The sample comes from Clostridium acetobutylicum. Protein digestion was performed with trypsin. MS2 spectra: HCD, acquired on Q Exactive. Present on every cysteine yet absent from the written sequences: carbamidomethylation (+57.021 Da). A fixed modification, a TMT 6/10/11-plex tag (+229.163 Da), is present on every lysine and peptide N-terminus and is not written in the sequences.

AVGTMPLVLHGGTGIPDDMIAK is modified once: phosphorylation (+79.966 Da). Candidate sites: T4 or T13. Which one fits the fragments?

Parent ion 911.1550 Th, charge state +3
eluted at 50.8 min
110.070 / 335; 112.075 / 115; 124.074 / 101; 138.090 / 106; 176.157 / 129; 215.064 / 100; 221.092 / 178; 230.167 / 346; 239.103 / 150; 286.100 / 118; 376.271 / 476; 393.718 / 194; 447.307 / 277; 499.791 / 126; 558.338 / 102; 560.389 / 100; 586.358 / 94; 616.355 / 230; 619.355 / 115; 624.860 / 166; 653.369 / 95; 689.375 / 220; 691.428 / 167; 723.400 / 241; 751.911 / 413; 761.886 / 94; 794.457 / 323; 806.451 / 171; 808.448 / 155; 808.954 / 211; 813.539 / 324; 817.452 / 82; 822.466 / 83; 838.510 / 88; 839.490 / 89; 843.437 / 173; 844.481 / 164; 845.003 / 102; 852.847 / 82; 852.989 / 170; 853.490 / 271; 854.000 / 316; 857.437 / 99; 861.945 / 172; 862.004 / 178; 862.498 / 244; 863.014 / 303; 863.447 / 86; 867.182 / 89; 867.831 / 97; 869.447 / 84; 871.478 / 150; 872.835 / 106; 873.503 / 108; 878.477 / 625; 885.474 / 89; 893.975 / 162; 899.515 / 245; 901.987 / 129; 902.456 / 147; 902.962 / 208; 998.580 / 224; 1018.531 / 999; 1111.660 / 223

b7 at 899.515, b8 at 998.580 and b9 at 1111.660: consistent with T13, not with T4. AVGTMPLVLHGGT[+79.9663]GIPDDMIAK, with T13 as the site.

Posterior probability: 0.90
Ion assignments: 110.070 is imm H; 230.167 is intact tag; 376.271 is y1; 447.307 is y2; 558.338 is b4; 560.389 is y3; 624.860 is b10²⁺; 653.369 is b11²⁺; 689.375 is b5; 691.428 is y4; 723.400 is b13-H3PO4²⁺; 751.911 is b14-H3PO4²⁺; 761.886 is y13-H3PO4²⁺; 806.451 is y5; 808.448 is b15-H3PO4²⁺; 808.954 is b15-H3PO4²⁺ 13C; 857.437 is b15²⁺; 878.477 is precursor-H3PO4³⁺; 899.515 is b7; 998.580 is b8; 1018.531 is y7; 1111.660 is b9